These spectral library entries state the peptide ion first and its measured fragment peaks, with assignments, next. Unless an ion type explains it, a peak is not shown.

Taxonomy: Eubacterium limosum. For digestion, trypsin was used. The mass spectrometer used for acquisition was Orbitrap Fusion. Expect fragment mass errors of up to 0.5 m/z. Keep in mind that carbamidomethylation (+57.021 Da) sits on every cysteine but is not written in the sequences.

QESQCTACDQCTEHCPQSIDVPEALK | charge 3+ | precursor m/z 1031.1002
456.31 17 b4-NH3
557.42 53 y5
616.22 18 b5-NH3
656.50 42 y6
747.68 23 y13++
771.57 43 y7
862.69 19 y15++
942.75 25 y16++
948.65 18 b15++
971.63 24 y9
1006.68 47 y17++
1064.31 46 y18++
1080.51 19 b9
1144.28 99 y19++
1179.81 100 y20++
1196.80 40 y11
1209.69 37 b20-H2O++
1218.88 24 b20++
1230.34 60 y21++
1259.26 62 b21-H2O++
1310.37 52 y22++
1417.85 48 y24++
ID confidence: high

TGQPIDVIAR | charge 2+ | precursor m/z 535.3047
287.10 16 b3
359.21 5 y3
392.23 4 y7++
447.29 12 y8-H2O++
456.21 8 y8++
458.40 3 y4
497.22 4 b5
526.50 13 precursor-H2O++
573.32 5 y5
686.44 3 y6
783.40 100 y7
784.39 42 y7 13C
824.47 3 b8
ID confidence: high

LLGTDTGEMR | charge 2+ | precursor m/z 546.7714
199.27 18 a2
227.22 22 b2
306.18 6 y2
385.23 7 b4
424.69 6 y8-H2O++
433.98 4 y8++
490.33 21 y9++
492.29 9 y4
500.33 6 b5
537.97 100 precursor-H2O++
583.26 4 b6-H2O
593.40 11 y5
708.36 10 y6
848.43 8 y8-H2O
849.53 4 y8-H2O 13C
866.42 97 y8
867.42 41 y8 13C
979.64 4 y9
ID confidence: high